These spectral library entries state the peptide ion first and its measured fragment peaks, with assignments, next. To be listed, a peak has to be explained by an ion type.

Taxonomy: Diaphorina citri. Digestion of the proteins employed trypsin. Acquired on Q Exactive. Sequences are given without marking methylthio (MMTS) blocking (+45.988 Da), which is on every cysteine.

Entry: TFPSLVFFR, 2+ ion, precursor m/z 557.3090
(86.097,46) [L/I immonium], (120.081,24) [F immonium], (157.097,11) [int. PS-CO], (167.082,9) [int. PS-H2O], (175.119,13) [y1], (185.092,12) [int. PS], (221.128,100) [a2], (249.124,14) [b2]
(280.164,10) [int. PSL-H2O], (298.176,11) [int. PSL], (433.248,23) [y7^2], (469.257,17) [y3], (568.325,25) [y4], (681.405,18) [y5], (768.436,55) [y6], (865.493,63) [y7]
Confidence: confident

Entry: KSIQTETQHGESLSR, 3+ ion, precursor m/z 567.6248
(173.129,26) [int. SI-CO], (175.119,21) [y1], (195.089,7) [int. HG], (198.124,8) [b2-H2O], (199.108,7) [b2-NH3], (201.123,9) [int. SI], (212.103,12) [int. QT-H2O], (213.087,10) [int. TE-H2O]
(216.134,11) [b2], (230.113,12) [int. QT], (231.098,10) [int. TE], (242.150,7) [int. IQ], (245.124,7) [y2-NH3], (262.152,7) [y2], (329.182,10) [int. SIQ], (393.199,33) [y7^2]
(448.715,7) [y8-NH3^2], (462.266,25) [y4], (507.754,6) [y9^2], (527.276,7) [b9^2], (561.949,7) [parent-NH3^3], (591.309,17) [y5], (622.797,15) [y11^2], (648.333,100) [y6]
(677.824,14) [y12-H2O^2], (678.319,17) [y12-NH3^2], (686.833,7) [y12^2], (743.368,6) [y13^2], (743.869,11) [y13^2 M+1], (785.386,58) [y7], (899.455,8) [b8-NH3], (913.446,10) [y8]
(916.470,16) [b8], (1014.495,10) [y9], (1143.541,9) [y10], (1227.568,6) [y11-NH3], (1244.587,13) [y11]
Confidence: confident

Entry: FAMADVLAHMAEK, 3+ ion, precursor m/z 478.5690
(104.053,12) [M immonium], (110.072,9) [H immonium], (120.081,100) [F immonium], (129.102,6) [y1-H2O], (130.068,4) [y2-NH3^2], (130.086,6) [y1-NH3], (147.113,6) [y1], (175.090,16) [int. AM-CO]
(191.118,23) [a2], (203.085,8) [int. AM], (209.101,3) [int. AH], (219.113,9) [b2], (318.110,7) [int. MAD], (340.146,3) [int. AHM], (347.191,3) [y3], (400.210,2) [y7^2]
(615.292,7) [y5], (686.326,10) [y6], (799.409,5) [y7], (1013.513,6) [y9], (1067.518,3) [y10-NH3]
Confidence: confident